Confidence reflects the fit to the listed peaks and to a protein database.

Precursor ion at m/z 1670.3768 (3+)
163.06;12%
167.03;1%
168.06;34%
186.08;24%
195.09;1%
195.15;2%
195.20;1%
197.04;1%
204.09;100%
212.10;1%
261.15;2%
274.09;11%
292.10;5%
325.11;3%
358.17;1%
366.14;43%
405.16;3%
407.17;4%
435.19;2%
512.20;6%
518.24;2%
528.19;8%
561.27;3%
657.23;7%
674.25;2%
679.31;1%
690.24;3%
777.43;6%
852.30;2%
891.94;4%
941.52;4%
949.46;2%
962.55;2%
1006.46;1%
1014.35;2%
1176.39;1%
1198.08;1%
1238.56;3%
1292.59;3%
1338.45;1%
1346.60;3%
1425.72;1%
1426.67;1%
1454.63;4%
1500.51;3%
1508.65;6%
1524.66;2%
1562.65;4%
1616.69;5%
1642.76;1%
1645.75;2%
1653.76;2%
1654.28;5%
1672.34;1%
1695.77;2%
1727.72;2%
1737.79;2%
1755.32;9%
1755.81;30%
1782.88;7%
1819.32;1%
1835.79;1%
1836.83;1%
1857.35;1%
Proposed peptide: unassigned

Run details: The digestion used trypsin. Note that fragmentation was by HCD.